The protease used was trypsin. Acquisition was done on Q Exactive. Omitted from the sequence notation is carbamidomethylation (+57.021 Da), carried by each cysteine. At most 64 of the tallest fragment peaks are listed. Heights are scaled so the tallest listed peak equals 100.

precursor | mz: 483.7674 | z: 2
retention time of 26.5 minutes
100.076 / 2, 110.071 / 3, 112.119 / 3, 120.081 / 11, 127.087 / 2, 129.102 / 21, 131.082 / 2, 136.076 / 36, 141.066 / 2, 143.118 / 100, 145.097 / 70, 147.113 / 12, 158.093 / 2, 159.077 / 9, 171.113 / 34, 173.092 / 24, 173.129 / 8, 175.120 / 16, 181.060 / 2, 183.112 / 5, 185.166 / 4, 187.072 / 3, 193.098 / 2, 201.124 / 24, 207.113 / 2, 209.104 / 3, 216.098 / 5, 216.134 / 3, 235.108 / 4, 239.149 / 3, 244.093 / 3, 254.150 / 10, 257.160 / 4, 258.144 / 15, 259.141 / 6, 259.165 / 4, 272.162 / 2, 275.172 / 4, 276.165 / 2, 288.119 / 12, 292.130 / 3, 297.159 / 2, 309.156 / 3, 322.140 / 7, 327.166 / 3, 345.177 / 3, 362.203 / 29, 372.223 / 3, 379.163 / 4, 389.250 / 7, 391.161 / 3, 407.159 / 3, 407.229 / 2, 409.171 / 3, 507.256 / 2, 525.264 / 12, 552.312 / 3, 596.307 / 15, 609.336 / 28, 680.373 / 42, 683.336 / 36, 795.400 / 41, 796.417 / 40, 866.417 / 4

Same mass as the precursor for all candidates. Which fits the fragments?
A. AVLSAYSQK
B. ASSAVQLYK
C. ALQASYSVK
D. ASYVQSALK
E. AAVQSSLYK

AVLSAYSQK, listed as A. b and y ions with a match: 8 for A, 3 for B, 1 for C, 3 for D and 1 for E.

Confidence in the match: near certain
Identified fragments: 143.118 = a2, 796.417 = y7, 683.336 = y6, 136.076 = Imm-Y, 171.113 = b2, 362.203 = y3, 201.124 = LS internal, 129.102 = y1-H2O, 596.307 = y5, 258.144 = y2-NH3, 147.113 = y1, 525.264 = y4, 254.150 = LSA-H2O internal, 159.077 = SA internal, 173.129 = LS-CO internal, 322.140 = SAY internal, 183.112 = LS-H2O internal, 216.098 = SQ internal, 275.172 = y2, 257.160 = y2-H2O, 379.163 = YSQ internal, 235.108 = AY internal, 345.177 = y3-NH3, 409.171 = SAYS internal, 207.113 = AY-CO internal, 272.162 = LSA internal, 507.256 = y4-H2O, 141.066 = SA-H2O internal, 131.082 = SA-CO internal
Looks chimeric with: TADAGYLTR (2+, m/z 484.25): 173.092 = b2, 175.120 = y1, 276.165 = y2, 288.119 = b3, 389.250 = y3, 552.312 = y4, 609.336 = y5, 680.373 = y6, 795.400 = y7